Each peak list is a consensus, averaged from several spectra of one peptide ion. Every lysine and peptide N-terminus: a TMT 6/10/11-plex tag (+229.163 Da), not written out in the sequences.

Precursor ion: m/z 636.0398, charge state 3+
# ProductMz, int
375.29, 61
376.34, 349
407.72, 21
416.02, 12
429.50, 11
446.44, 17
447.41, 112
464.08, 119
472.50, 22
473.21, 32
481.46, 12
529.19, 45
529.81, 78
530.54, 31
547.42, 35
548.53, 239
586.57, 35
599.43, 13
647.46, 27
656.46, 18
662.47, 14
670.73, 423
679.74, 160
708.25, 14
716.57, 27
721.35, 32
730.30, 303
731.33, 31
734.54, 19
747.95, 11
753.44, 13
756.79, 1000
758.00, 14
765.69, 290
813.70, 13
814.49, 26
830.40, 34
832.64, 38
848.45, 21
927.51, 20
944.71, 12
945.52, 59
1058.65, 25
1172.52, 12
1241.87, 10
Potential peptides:
#1 APDFATIINSVTAK - very high, 99%
Molecular formula: C81[13C]8H146N18[15N]2O25
Monoisotopic mass: 1905.0977 Da
Cleavages seen: 7 of 13
Order not shown by the fragments: A1-T6, N9-S10
Annotation: y1 at 376.34 | y2 at 447.41 | y3 at 548.53 | y4 at 647.46 | y6 at 848.45 | b6 at 832.64 | b7 at 945.52 | b8 at 1058.65 | b8(2+) at 529.81 | b11(2+) at 679.74 | b12(2+) at 730.30 | b13(2+) at 765.69 | y5-H2O at 716.57 | y6-H2O at 830.40 | y7-H2O(2+) at 472.50 | b6-H2O at 814.49 | b7-H2O(2+) at 464.08 | b11-H2O(2+) at 670.73 | b12-H2O(2+) at 721.35 | b13-H2O(2+) at 756.79

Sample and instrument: Sample organism: Zea mays. Fragmentation type: CID. Fragment masses are of low resolution, good to about 0.5 m/z.